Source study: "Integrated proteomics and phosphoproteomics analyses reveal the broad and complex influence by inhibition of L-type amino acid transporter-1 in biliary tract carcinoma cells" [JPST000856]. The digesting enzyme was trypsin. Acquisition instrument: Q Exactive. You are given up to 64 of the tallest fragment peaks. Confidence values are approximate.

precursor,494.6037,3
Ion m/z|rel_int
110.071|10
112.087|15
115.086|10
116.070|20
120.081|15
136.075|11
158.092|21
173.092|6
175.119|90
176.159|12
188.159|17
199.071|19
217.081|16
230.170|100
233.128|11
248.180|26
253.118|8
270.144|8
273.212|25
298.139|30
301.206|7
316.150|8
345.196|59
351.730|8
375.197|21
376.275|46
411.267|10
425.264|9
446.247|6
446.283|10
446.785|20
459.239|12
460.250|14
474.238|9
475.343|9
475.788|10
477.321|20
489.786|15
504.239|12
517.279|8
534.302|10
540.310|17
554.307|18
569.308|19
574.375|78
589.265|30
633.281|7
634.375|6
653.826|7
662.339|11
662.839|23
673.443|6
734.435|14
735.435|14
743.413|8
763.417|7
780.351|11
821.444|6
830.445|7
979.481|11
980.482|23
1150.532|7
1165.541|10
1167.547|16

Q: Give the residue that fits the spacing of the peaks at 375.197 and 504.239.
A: With a residue mass of 129.043, glutamate (E) matches the gap of 129.042.

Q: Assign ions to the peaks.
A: 112.087 -> Imm-R-NH3; 120.081 -> Imm-F; 158.092 -> y1-NH3; 175.119 -> y1; 230.170 -> whole tag; 345.196 -> b1; 351.730 -> b2++; 375.197 -> y3; 425.264 -> b3++; 489.786 -> b4++; 504.239 -> y4; 554.307 -> b5++; 569.308 -> y7++; 633.281 -> y5; 634.375 -> internal-K(tmt)FE; 763.417 -> internal-K(tmt)FEE; 780.351 -> y6

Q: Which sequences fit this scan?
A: (tmt)-N(deam)K(tmt)FEEAER
Confidence in the match: 0.99

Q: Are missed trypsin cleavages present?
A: 1 found, after K2.

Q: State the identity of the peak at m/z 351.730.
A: The ion b2++ accounts for m/z 351.730: the first 2 residues (NK), charge 2+.

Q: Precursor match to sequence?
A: We calculate m/z 494.6049, so the error is -2.3 ppm.

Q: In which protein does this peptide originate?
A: Glucosidase 2 subunit beta (PRKCSH, P14314), residues 375 to 382.